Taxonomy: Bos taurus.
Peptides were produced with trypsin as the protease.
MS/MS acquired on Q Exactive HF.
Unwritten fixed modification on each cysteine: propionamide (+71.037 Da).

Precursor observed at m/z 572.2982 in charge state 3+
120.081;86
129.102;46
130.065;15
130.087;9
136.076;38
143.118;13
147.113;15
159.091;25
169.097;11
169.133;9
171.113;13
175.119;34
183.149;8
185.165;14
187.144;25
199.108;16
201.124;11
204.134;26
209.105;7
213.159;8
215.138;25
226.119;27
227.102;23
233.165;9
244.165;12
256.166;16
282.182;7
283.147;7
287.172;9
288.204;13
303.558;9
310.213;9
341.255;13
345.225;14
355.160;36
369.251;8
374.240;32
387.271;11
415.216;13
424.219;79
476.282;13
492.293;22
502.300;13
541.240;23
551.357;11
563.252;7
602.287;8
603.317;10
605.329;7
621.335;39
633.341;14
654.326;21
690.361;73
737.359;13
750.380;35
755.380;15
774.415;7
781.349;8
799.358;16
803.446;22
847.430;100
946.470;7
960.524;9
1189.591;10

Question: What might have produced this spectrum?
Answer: LTPQEWLPEEFVAR (prob. 0.99)

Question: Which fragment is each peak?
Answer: {"847.430": "y7", "120.081": "F immonium", "424.219": "y7^2", "621.335": "y5", "355.160": "int(PQE)", "750.380": "y6", "175.119": "y1", "226.119": "int(PQ)", "215.138": "b2", "187.144": "a2", "159.091": "W immonium", "227.102": "int(PE)", "541.240": "int(PQEW)", "492.293": "y4", "654.326": "int(PQEWL)", "199.108": "int(TP)", "755.380": "b6", "345.225": "y3", "415.216": "y7-18^2", "171.113": "int(VA)", "143.118": "int(VA-28)", "737.359": "b6-18", "603.317": "y5-18", "960.524": "y8", "602.287": "int(PEEFV)"}